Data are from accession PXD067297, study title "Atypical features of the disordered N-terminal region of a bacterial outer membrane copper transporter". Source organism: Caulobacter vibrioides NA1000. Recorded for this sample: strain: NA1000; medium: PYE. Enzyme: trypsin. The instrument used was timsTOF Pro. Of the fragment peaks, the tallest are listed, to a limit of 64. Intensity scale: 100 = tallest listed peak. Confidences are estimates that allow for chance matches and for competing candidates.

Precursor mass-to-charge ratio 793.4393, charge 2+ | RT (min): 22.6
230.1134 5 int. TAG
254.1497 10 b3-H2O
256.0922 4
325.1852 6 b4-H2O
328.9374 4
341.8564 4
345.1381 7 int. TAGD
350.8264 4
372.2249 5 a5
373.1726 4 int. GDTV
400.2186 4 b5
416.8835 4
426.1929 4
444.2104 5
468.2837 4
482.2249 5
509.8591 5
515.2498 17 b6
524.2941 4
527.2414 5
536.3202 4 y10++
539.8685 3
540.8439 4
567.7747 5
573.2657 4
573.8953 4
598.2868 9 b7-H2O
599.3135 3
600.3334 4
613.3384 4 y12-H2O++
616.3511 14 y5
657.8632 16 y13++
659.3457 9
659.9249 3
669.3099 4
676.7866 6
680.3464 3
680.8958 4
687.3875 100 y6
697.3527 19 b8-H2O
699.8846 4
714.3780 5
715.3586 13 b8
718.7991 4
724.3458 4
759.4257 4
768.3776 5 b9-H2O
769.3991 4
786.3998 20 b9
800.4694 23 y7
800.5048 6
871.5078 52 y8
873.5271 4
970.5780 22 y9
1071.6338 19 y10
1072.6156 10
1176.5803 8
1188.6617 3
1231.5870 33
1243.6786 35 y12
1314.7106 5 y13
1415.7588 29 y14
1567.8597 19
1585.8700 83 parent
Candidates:
1) AVTAGDTVAIAANK[Carbamidomethyl]AR, 0.70
2) another sequence or form, 0.30